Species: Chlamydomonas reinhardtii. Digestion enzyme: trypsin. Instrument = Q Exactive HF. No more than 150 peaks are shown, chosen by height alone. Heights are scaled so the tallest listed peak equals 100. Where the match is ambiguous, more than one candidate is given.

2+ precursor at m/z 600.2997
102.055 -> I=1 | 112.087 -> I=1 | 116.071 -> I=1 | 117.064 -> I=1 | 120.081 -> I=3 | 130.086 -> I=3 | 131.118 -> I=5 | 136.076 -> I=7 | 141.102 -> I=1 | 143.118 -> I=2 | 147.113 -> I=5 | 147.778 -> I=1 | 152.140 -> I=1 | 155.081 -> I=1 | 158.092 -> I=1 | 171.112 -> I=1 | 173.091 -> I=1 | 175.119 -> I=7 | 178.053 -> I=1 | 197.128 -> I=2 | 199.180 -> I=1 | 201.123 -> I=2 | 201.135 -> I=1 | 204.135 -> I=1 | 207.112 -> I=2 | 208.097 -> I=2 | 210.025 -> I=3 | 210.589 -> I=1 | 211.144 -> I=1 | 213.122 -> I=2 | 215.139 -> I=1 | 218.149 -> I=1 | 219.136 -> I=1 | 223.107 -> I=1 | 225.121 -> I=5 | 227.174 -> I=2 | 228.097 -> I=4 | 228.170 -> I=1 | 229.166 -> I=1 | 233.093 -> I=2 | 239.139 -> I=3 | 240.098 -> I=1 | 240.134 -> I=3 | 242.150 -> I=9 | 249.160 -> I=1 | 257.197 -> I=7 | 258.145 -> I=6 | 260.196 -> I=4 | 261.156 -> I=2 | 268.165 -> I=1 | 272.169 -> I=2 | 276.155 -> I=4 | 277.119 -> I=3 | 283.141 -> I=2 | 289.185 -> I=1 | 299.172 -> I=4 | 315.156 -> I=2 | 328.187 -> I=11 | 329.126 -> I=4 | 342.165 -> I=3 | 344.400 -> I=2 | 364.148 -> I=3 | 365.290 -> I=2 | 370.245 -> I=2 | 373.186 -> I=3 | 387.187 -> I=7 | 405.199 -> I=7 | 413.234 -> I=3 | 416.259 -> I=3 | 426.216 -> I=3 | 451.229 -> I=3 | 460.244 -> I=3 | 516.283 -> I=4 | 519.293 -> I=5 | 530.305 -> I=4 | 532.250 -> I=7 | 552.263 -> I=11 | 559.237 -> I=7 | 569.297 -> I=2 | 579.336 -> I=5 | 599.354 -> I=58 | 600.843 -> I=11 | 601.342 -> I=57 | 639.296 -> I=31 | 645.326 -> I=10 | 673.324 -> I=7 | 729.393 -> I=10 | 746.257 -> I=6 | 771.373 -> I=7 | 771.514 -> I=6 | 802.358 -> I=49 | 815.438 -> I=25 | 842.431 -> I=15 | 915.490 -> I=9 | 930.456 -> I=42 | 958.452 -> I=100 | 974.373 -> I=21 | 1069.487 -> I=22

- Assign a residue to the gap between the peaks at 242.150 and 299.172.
  Between the peaks lies a gap of 57.022, matching glycine (G), for which the residue mass is 57.021.

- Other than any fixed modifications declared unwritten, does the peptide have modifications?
  Negative.

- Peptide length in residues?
  10 residues.

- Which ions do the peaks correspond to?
  102.055 -> immonium E, 120.081 -> immonium F, 130.086 -> y(1)-NH3+, 136.076 -> immonium Y, 147.113 -> y(1)+, 225.121 -> b(2)-NH3+, 242.150 -> b(2)+, 258.145 -> y(2)-H2O+, 276.155 -> y(2)+, 277.119 -> int(FE), 299.172 -> b(3)+, 364.148 -> int(SFE), 387.187 -> y(3)-H2O+, 405.199 -> y(3)+, 552.263 -> y(4)+, 639.296 -> y(5)+, 802.358 -> y(6)+, 958.452 -> y(8)+, 1069.487 -> y(9)-NH3+

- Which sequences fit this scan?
  LQGVYSFEEK 99%

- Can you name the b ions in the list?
  b2 and b3.